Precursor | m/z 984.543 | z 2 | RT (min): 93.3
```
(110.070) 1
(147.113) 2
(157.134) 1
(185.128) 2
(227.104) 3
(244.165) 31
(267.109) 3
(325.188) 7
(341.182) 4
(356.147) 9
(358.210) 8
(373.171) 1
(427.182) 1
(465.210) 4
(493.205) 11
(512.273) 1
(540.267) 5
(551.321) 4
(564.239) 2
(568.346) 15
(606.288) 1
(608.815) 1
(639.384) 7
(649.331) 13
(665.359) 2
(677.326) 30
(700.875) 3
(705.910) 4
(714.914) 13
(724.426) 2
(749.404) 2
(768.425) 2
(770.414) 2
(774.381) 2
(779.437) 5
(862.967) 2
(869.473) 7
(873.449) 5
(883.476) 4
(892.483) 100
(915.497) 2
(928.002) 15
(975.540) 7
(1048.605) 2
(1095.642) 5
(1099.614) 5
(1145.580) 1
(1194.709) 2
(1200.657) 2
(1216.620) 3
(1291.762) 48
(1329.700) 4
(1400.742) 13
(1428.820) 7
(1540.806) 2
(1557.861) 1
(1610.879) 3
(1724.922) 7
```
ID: IAPEEHPVLLTEAPLNPK
Probability correct: 99%
Chemical formula: C90H146N22O27; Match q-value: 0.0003; Protein match: UCR_hinge domain-containing protein (HPBE_LOCUS17612, A0A183G774); Location: 96-113; Organism: Heligmosomoides polygyrus; Neutral mass: 1967.071 Da
Labelled peaks: y16++ (892.48); y12 (1291.76); y2 (244.17); b6 (677.33); y5 (568.35); y17++ (928.00); y13++ (714.91); b13 (1400.74); a6 (649.33); internal-PEEH (493.21); internal-PEE (356.15); y3 (358.21); parent-H2O++ (975.54); b16 (1724.92); y8 (869.47); internal-PLN (325.19); y6 (639.38); y13 (1428.82); y14++ (779.44); b10 (1099.61); y10 (1095.64); b8 (873.45); b5 (540.27); b12 (1329.70); y3-NH3 (341.18); y13-H2O++ (705.91); y16-H2O++ (883.48); y5-NH3 (551.32); b15 (1610.88); internal-PE (227.10); b13++ (700.88); internal-EH (267.11); y11 (1194.71); y7 (768.43); b2 (185.13); b12++ (665.36); y1 (147.11); b11 (1200.66); b7 (774.38); b14++ (749.40); b16++ (862.97); imm. H (110.07); y14 (1557.86); a5 (512.27); a2 (157.13); internal-APEE (427.18)

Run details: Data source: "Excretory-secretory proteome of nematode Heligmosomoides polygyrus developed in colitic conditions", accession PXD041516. The origin of the sample is Heligmosomoides polygyrus bakeri. L4 larvae collected 6 days post infection, cultured in vitro by sex; excretory-secretory proteins trypsin digested; LC-MS/MS on LTQ Orbitrap Elite (HCD); Mascot search against NCBInr Nematoda. Conditions of this sample: material: excretory-secretory products; time: L4 stage (6 days post infection). The peptides result from digestion with trypsin. MS instrument: LTQ Orbitrap Elite.